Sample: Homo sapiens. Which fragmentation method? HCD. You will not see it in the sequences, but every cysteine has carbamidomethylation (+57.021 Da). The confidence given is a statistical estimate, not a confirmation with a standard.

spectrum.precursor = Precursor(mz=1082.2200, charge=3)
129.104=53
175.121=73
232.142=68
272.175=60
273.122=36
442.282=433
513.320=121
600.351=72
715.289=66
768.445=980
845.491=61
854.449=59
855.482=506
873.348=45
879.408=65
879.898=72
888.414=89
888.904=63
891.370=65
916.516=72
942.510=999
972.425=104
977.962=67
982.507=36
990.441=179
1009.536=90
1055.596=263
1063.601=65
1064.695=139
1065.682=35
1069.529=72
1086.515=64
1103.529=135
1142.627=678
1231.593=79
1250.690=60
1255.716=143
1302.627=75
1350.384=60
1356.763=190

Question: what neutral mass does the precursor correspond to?
Computed: 3243.638 Da. Method: (m/z − 1.00728) × 3.

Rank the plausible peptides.
SNGSSGGWSAVLQASNGNTLTISISSPASAPIGR
How sure: 99%

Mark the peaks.
942.51: y10, 768.45: y8, 1142.63: y12, 855.48: y9, 442.28: y4, 1055.60: y11, 1356.76: y14, 990.44: b11, 1255.72: y13, 1103.53: b12, 513.32: y5, 972.43: b11-H2O, 1231.59: b13, 1302.63: b14, 175.12: y1, 600.35: y6, 232.14: y2, 715.29: b8-H2O, 891.37: b10, 273.12: internal-ASN

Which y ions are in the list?
y1, y2, y4, y5, y6, y8, y9, y10, y11, y12, y13 and y14.

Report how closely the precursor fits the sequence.
Theoretical m/z 1082.2113; mass error +8.1 ppm.